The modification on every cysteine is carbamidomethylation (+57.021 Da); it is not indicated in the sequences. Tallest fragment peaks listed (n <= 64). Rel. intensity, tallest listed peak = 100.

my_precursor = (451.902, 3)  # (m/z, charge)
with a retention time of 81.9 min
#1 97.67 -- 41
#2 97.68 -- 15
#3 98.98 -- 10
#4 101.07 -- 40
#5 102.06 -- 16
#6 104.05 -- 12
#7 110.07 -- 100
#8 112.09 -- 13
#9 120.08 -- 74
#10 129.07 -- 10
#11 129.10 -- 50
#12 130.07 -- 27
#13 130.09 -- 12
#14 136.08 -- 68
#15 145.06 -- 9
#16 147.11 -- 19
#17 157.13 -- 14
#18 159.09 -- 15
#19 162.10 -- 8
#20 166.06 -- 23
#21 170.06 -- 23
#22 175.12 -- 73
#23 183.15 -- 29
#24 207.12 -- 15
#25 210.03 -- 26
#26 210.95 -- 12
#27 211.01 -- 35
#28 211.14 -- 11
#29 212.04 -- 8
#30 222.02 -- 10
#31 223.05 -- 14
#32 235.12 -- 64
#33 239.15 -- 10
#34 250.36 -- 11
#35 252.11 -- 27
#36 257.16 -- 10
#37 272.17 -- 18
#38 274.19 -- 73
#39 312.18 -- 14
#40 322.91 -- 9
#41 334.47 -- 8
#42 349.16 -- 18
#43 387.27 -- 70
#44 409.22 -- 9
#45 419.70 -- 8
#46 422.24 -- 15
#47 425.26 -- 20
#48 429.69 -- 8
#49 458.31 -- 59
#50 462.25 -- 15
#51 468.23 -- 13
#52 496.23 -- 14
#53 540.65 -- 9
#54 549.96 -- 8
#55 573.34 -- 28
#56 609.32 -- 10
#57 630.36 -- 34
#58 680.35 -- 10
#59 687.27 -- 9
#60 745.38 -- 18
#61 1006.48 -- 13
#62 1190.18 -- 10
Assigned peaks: 175.12 y1 | 274.19 y2 | 387.27 y3 | 458.31 y4 | 573.34 y5 | 630.36 y6 | 745.38 y7 | 211.14 b2 | 462.25 b4 | 609.32 b5 | 257.16 y2-NH3 | 183.15 a2 | 207.12 int PH-CO | 235.12 int PH | 252.11 int HN | 349.16 int PHN | 496.23 int PHNF | 110.07 Imm-H | 112.09 Imm-R-NH3 | 120.08 Imm-F
Putative IDs: {"LPHNFDGDALVR": 0.99}
Modified residues: none | Calculated mass: 1352.6837 Da | Bonds covered: 9 of 11 | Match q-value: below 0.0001 | Protein: DUF4460 domain-containing protein (LtaPh_2619800, A0A640KJ79) | Location: 517-528 | Taxon: Leishmania tarentolae

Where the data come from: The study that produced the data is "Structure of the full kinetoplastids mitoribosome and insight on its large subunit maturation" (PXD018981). Species listed for the study: Leishmania tarentolae and Trypanosoma cruzi cruzi. Peptides were produced with trypsin as the protease. The fragmentation method was HCD, and the measurements were made on Q Exactive.